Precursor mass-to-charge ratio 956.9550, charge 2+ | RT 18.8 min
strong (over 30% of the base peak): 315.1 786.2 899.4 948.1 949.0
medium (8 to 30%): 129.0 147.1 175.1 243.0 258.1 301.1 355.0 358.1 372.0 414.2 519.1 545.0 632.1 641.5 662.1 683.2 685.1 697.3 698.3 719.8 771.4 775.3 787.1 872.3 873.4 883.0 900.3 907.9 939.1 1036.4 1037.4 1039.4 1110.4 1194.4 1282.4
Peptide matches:
1) N[Deamidated]GQAFLSGTHLTGGGAMHR (confidence 90%)
Mods: deamidation on N1
Calculated monoisotopic mass: 1911.9010 Da
Mass error: -2.9 ppm
Share of listed intensity explained: 42%
Bond coverage: 9 of 18
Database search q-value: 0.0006
Neutral mass: 1911.895 Da
Fragment ions: y1 = 175.1, b3 = 301.1, b4-NH3 = 355.0, b4 = 372.0, b5 = 519.1, b6 = 632.1, y7 = 685.1, y15++ = 771.4, y8 = 786.2, y8 iso1 = 787.1, y18++ or y9 = 899.4, prec-H2O++ = 948.1, y10 = 1036.4, b11-NH3 = 1110.4, y12 = 1194.4

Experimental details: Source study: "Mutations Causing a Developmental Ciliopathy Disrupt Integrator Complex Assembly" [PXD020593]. The study covers Drosophila melanogaster and Homo sapiens. The digestion used trypsin. Instrument | Orbitrap Fusion. Expect fragment mass errors of up to 0.5 m/z.